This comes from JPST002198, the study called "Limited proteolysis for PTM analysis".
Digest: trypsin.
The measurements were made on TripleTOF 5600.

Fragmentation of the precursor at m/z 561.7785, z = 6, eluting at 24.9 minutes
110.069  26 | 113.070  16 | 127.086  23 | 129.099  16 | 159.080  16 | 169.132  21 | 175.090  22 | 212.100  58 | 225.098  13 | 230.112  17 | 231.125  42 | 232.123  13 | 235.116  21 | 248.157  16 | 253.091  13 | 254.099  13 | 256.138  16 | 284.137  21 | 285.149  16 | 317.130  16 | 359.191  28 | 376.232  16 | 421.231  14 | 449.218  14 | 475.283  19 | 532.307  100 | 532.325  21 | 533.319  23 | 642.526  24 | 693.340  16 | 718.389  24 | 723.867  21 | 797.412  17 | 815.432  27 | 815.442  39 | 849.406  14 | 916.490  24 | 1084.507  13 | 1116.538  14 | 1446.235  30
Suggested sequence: GTAMNPVDHPHGGGEGRNFGKHPVTPWGVQTK
Estimated confidence: 90%
PTMs: none | Elemental formula: C147H221N47O43S | Monoisotopic mass: 3364.6272 Da | Precursor error: +0.0 ppm | Bonds covered: 8 of 31 | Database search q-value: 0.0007 | Protein: Large ribosomal subunit protein uL2 (rplB, P60424) | Precursor neutral mass: 3364.627 Da
Fragment matches: 532.307 y5, 212.100 b3-H2O, 815.442 y7, 1446.235 y27++, 359.191 y3-NH3, 110.069 imm H, 718.389 y6, 916.490 y8, 284.137 internal PW, 475.283 y4, 230.112 b3, 248.157 y2, 317.130 internal AMN, 225.098 internal DH-CO, 253.091 internal DH